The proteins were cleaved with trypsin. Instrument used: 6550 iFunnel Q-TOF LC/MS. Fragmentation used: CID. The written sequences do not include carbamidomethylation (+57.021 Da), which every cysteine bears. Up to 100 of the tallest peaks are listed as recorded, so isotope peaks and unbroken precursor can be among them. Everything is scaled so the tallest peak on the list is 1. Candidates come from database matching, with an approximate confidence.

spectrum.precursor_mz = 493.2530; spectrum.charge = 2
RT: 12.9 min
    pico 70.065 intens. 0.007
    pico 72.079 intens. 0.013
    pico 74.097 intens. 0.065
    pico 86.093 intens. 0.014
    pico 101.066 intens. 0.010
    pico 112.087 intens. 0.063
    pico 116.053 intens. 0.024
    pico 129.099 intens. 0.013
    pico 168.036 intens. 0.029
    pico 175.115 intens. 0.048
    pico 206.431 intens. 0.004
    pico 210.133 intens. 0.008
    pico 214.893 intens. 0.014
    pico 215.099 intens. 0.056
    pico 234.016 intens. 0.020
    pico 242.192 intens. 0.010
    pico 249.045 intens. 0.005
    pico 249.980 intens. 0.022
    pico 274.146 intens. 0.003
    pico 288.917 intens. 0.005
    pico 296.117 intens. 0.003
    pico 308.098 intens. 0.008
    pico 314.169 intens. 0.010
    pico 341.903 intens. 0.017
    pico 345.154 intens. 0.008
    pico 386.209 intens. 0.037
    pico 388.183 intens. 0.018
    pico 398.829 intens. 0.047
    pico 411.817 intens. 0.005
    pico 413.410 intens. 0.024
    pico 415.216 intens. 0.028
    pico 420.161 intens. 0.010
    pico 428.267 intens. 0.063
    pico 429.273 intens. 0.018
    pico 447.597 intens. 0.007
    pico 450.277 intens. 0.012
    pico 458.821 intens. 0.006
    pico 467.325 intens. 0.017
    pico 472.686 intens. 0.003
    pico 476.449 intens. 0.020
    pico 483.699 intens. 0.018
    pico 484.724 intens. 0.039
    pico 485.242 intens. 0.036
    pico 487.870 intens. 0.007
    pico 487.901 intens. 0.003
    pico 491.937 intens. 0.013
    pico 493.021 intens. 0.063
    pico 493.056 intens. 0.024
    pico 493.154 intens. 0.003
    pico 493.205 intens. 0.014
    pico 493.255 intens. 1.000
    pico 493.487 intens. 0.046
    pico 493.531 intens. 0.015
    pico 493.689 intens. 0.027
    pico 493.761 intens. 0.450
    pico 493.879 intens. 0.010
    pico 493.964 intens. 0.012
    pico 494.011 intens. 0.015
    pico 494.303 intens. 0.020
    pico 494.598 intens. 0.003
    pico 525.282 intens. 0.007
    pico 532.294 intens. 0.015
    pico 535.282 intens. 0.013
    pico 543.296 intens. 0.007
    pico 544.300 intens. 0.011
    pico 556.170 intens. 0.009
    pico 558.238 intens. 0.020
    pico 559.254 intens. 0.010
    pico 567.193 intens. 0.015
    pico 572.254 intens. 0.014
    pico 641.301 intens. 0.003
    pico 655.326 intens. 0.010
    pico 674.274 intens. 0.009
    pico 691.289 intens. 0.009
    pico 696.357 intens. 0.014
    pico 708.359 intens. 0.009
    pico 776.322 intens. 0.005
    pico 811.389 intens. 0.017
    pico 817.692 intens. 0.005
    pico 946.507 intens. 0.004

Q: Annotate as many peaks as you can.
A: y1 (175.115), y3 (428.267), y4 (543.296), y6(2+) (386.209), b2 (215.099), b3 (314.169), b5 (558.238), b7 (811.389), y4-H2O (525.282), precursor(2+) (493.255), imm P (70.065), imm V (72.079), imm R-NH3 (112.087), y3+i (429.273)

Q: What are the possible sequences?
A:
1. DVVEDPRR, probability 90%